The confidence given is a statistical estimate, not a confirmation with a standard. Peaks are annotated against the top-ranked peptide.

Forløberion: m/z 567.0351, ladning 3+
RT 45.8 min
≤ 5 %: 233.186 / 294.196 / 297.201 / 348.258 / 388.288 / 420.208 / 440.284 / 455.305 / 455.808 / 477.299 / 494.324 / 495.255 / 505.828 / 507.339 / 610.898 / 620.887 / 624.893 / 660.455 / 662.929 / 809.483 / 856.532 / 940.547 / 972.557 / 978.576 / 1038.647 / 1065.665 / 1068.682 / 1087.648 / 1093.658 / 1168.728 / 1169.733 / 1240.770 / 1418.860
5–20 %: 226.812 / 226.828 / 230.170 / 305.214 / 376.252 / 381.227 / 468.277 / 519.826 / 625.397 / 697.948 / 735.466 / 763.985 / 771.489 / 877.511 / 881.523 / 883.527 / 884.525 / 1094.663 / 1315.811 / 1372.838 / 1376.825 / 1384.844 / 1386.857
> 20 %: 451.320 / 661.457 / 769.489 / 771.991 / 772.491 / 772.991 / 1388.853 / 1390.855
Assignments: 451.320: y1 +K(tmtpro) | 661.457: y3 +PI | 376.252: b1 +(tmtpro)-A | 477.299: b2 +T | 455.305: b3(2+) +K(tmtpro) | 1038.647: b4 +E | 519.826: b4(2+) | 624.893: b6(2+) +PI | 772.491: y4-H2O | 348.258: a1 | 305.214: cleaved tag | 455.808: b3(2+) isotope | 625.397: b6(2+) isotope
Sequences that fit:
1) (tmtpro)-ATK(tmtpro)EPIK(tmtpro) - 0.90
PTMs: a TMTpro tag on the N-terminus, a TMTpro tag on K3 and a TMTpro tag on K7
Matched intensity: 25%
Cleavages seen: 5 of 6
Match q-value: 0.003
Neutral mass: 1698.083 Da
Stretches of unproven order: P5-I6

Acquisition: Protein digestion was performed with trypsin. Instrument: Orbitrap Fusion Lumos.